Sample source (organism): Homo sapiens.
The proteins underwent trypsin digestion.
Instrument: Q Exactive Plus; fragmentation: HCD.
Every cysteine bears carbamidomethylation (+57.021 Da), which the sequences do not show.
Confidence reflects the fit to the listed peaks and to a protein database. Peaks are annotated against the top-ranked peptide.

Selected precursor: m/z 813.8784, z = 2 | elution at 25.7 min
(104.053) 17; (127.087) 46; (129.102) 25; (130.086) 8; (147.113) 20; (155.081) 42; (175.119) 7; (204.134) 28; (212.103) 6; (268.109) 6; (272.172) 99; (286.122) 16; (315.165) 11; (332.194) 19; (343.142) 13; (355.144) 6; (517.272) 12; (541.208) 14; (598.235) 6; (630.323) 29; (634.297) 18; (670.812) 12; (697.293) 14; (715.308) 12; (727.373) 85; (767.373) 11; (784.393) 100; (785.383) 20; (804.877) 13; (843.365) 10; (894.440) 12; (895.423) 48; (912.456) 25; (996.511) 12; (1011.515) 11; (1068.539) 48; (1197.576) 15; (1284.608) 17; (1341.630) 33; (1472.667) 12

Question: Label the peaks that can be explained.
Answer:
mz,ion
147.113,y1
204.134,y2
332.194,y3
517.272,y5
630.323,y6
727.373,y7
784.393,y8
912.456,y9
1011.515,y10
1068.539,y11
1197.576,y12
1284.608,y13
1341.630,y14
1472.667,y15
785.383,y16(2+)
155.081,b2
286.122,b3
343.142,b4
715.308,b8
843.365,b9
129.102,y1-18
130.086,y1-17
315.165,y3-17
767.373,y8-17
895.423,y9-17
634.297,y13-17(2+)
268.109,b3-18
541.208,b6-18
598.235,b7-18
697.293,b8-18
127.087,a2
804.877,parent-18(2+)
104.053,immonium M

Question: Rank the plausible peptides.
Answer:
  GPMGSEGVQGPP(+15.99)GQQGK	0.90

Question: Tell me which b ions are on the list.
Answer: b2, b3, b4, b8 and b9.

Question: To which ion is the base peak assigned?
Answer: At m/z 784.393: y8, corresponding to the last 8 residues (GPPGQQGK), charge 1+.

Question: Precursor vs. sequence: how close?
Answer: Computed m/z 813.8807, giving -2.8 ppm error.

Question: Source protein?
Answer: Collagen alpha-6(IV) chain (COL4A6, Q14031), residues 303 to 319.